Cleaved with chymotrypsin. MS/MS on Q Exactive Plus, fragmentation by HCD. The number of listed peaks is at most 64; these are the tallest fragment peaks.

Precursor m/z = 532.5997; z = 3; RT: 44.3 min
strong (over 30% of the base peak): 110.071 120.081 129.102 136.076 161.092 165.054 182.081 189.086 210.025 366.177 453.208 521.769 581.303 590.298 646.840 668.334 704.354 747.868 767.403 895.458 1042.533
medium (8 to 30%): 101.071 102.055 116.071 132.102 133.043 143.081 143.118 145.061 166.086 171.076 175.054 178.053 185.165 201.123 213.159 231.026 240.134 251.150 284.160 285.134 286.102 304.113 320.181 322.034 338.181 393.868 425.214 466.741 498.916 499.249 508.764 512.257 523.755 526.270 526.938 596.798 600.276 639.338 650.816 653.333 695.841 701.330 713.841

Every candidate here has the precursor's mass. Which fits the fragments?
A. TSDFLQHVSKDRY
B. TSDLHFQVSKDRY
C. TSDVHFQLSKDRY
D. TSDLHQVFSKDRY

Answer B: TSDLHFQVSKDRY.

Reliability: 0.99
Marked peaks:
* 182.081 = y1
* 338.181 = y2
* 453.208 = y3
* 581.303 = y4
* 668.334 = y5
* 767.403 = y6
* 895.458 = y7
* 1042.533 = y8
* 521.769 = y8++
* 590.298 = y9++
* 646.840 = y10++
* 704.354 = y11++
* 747.868 = y12++
* 498.916 = y12+++
* 189.086 = b2
* 304.113 = b3
* 701.330 = b6
* 695.841 = y11-NH3++
* 171.076 = b2-H2O
* 286.102 = b3-H2O
* 161.092 = a2
* 251.150 = int LH
* 285.134 = int HF
* 366.177 = int DLH
* 512.257 = int HFQV
* 101.071 = immonium Q
* 110.071 = immonium H
* 120.081 = immonium F
* 136.076 = immonium Y
* 499.249 = y12+++ iso1